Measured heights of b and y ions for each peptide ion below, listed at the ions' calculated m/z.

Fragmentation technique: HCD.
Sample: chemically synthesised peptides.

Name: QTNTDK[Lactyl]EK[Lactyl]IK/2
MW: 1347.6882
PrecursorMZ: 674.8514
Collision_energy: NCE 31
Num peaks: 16
147.113 100 y1
230.114 56 b2
260.197 64 y2
344.156 5 b3
395.239 1 y5++
445.199 6 b7++
460.313 37 y3
503.277 14 y7++
589.356 31 y4
760.347 3 b6
789.472 54 y5
889.390 6 b7
904.499 44 y6
1005.546 22 y7
1119.589 54 y8
1220.637 6 y9

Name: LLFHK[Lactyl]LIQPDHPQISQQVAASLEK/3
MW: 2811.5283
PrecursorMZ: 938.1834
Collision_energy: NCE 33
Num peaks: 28
147.113 60 y1
227.175 25 b2
276.155 24 y2
389.239 19 y3
476.271 47 y4
511.303 19 b4
547.309 26 y5
618.346 27 y6
699.883 46 y13++
711.419 98 b5
717.414 22 y7
824.503 75 b6
874.452 65 y16++
937.587 35 b7
995.024 34 y18++
1048.568 37 b17++
1051.566 29 y19++
1060.563 67 y10
1065.646 56 b8
1098.102 30 b18++
1151.624 51 y20++
1169.139 18 b20++
1173.647 31 y11
1277.725 47 b10
1398.759 100 y13
1414.784 29 b11
1535.818 20 y14
1747.897 31 y16

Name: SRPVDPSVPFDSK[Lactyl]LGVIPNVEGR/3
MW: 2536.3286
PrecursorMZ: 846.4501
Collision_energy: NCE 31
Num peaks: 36
175.119 13 y1
232.140 21 y2
244.140 5 b2
278.148 2 b5++
336.177 6 y6++
361.183 15 y3
370.190 4 b7++
392.719 2 y7++
460.251 7 y4
555.289 43 b5
574.294 9 y5
671.347 100 y6
739.373 10 b7
742.873 8 b13++
784.431 25 y7
799.415 8 b14++
827.925 9 b15++
838.442 54 b8
883.500 19 y8
940.521 92 y9
943.505 1 y17++
992.031 2 y18++
1039.549 2 b19++
1049.544 1 y19++
1053.605 36 y10
1082.563 5 b10
1153.605 2 b21++
1197.590 10 b11
1253.721 2 y11
1284.622 8 b12
1340.753 3 y12
1455.780 2 y13
1484.738 1 b13
1597.822 1 b14
1699.901 2 y15
1753.912 1 b16

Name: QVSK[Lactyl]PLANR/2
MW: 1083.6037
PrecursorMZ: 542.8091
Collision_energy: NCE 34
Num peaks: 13
175.119 22 y1
228.134 9 b2
258.145 6 b4++
285.672 3 y5++
289.162 4 y2
315.166 3 b3
360.199 8 y3
385.730 4 y6++
473.283 5 y4
570.336 100 y5
770.452 7 y6
857.484 69 y7
956.552 5 y8

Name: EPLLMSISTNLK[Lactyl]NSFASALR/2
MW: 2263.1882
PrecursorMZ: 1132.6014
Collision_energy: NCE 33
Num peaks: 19
175.119 22 y1
227.103 10 b2
288.203 5 y2
340.187 10 b3
446.272 10 y4
453.271 18 b4
517.309 11 y5
584.311 10 b5
664.378 7 y6
751.410 7 y7
865.453 31 y8
1065.569 31 y9
1178.653 19 y10
1292.696 23 y11
1393.743 23 y12
1480.775 100 y13
1593.859 28 y14
1680.891 48 y15
1811.932 29 y16

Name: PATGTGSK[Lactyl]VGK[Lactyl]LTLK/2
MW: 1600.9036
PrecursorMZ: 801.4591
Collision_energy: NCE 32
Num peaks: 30
147.113 100 y1
169.097 99 b2
260.197 30 y2
270.145 36 b3
327.166 19 b4
361.245 35 y3
428.214 24 b5
474.329 15 y4
485.235 6 b6
559.345 1 y9++
564.798 3 b11++
572.267 8 b7
621.340 5 b12++
666.890 3 y12++
671.864 6 b13++
674.445 7 y5
717.414 2 y13++
731.466 60 y6
772.384 6 b8
830.535 29 y7
871.452 11 b9
1030.651 15 y8
1117.683 10 y9
1128.589 3 b11
1174.704 27 y10
1241.674 4 b12
1332.773 19 y12
1342.721 3 b13
1433.821 14 y13
1504.858 2 y14

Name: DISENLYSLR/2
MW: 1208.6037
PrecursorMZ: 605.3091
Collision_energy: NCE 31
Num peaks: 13
175.119 35 y1
229.118 40 b2
288.203 6 y2
316.150 10 b3
375.235 16 y3
538.298 51 y4
559.236 2 b5
651.382 19 y5
672.320 6 b6
765.425 31 y6
894.468 13 y7
922.415 1 b8
981.500 100 y8

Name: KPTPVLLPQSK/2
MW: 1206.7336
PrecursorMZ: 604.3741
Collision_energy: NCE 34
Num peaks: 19
147.113 21 y1
226.155 44 b2
234.145 28 y2
327.203 11 b3
362.203 3 y3
441.276 26 y8++
459.256 100 y4
491.800 5 y9++
540.327 4 y10++
572.340 17 y5
636.408 7 b6
685.424 21 y6
749.492 34 b7
784.493 8 y7
881.545 65 y8
974.603 10 b9
982.593 23 y9
1061.635 5 b10
1079.646 25 y10

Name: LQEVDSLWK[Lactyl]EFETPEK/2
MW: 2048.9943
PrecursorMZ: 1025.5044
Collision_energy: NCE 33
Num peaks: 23
147.113 12 y1
242.150 100 b2
276.155 9 y2
371.193 66 b3
373.208 85 y3
470.261 10 b4
474.256 46 y4
585.288 14 b5
603.298 13 y5
672.320 5 b6
750.367 36 y6
785.404 2 b7
879.409 41 y7
971.483 4 b8
1079.526 54 y8
1171.599 3 b9
1265.605 67 y9
1378.689 17 y10
1447.710 5 b11
1465.721 21 y11
1580.748 37 y12
1679.816 14 y13
1808.859 17 y14

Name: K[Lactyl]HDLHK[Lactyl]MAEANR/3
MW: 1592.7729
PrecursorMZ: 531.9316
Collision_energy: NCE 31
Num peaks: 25
175.119 41 y1
289.162 6 y2
338.182 100 b2
352.180 12 b5++
360.199 30 y3
446.221 13 y7++
452.238 73 b6++
453.209 38 b3
489.242 30 y4
514.751 31 y8++
517.758 20 b7++
553.277 11 b8++
560.279 87 y5
566.293 28 b4
571.293 27 y9++
628.806 38 y10++
691.319 98 y6
697.336 26 y11++
703.352 33 b5
710.338 6 b11++
891.435 39 y7
903.468 8 b6
1034.509 4 b7
1141.578 2 y9
1256.605 1 y10

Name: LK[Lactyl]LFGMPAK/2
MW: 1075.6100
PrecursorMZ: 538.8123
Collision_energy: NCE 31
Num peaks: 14
147.113 40 y1
218.150 10 y2
252.136 11 y5++
314.207 73 b2
315.203 99 y3
427.292 16 b3
446.243 8 y4
482.270 10 y8++
503.265 16 y5
650.333 45 y6
762.422 3 b6
763.417 100 y7
930.512 2 b8
963.533 29 y8

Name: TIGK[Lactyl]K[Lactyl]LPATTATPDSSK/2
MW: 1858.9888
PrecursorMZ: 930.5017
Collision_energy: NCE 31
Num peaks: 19
147.113 9 y1
215.139 18 b2
234.145 3 y2
272.160 2 b3
454.222 2 y9++
472.277 15 b4
533.257 36 y5
578.335 2 b10++
634.304 12 y6
672.393 11 b5
785.477 7 b6
794.925 2 y14++
806.389 8 y8
907.437 13 y9
978.474 6 y10
1075.527 100 y11
1188.611 44 y12
1388.727 10 y13
1645.864 4 y15

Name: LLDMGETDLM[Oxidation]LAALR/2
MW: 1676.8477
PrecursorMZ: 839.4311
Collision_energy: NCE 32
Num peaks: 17
175.119 26 y1
227.175 47 b2
288.203 21 y2
342.202 100 b3
359.240 31 y3
430.277 5 y4
473.243 12 b4
510.281 4 y9++
530.264 23 b5
690.397 20 y6
782.889 7 y14++
803.481 6 y7
875.382 3 b8
1019.555 46 y9
1205.620 47 y11
1451.687 20 y13
1564.771 16 y14